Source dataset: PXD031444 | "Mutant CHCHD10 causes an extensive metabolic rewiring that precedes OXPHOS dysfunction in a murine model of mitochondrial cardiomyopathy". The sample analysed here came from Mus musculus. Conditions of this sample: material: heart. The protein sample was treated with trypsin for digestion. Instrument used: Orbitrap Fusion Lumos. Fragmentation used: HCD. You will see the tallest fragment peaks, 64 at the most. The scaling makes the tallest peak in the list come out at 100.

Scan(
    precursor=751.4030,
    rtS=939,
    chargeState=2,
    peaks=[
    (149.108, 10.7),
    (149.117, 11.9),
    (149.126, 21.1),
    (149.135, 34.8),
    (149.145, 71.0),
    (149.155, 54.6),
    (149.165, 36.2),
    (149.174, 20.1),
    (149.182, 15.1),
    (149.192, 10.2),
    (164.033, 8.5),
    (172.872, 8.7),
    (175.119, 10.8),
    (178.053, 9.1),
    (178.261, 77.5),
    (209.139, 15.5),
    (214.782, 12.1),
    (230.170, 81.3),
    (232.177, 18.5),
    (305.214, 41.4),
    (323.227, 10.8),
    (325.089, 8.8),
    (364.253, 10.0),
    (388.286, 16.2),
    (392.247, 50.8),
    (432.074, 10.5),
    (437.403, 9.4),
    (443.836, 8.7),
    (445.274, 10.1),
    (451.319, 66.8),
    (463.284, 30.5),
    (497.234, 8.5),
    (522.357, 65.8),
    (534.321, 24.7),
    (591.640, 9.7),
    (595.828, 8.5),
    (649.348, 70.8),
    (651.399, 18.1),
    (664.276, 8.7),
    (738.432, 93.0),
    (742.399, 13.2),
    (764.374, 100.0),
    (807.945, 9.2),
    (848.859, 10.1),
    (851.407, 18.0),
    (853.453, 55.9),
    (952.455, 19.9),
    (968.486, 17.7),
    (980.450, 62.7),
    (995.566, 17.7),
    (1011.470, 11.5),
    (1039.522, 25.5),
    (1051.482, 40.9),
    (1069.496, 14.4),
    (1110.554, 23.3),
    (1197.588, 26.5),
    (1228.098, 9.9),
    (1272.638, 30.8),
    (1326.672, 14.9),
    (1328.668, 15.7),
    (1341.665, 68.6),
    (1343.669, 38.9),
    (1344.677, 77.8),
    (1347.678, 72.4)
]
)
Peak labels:
y1 +K[+304.2071] 451.32
y2 +A 522.36
y3 +E 651.40
y4 +S 738.43
y5 +D 853.45
y6 +D 968.49
y7 +A 1039.52
y8 +A 1110.55
b1 +[+304.2071]-S 392.25
b2 +A 463.28
b3 +A 534.32
b4 +D 649.35
b5 +D 764.37
b6 +S 851.41
b7 +E 980.45
b8 +A 1051.48
b2-H2O 445.27
a1 364.25
a7 952.46
prec-H2O++ 742.40
intact tag 305.21
Possible identities:
1. [+304.2071]-SAADDSEAK[+304.2071], very high, 99%
Modified residues: a TMTpro tag on the N-terminus and a TMTpro tag on K9
Elemental formula: C50[13C]14H106N12[15N]4O24
Backbone bonds with an ion: 8 of 8
Organism: Mus musculus
Precursor neutral mass: 1500.791 Da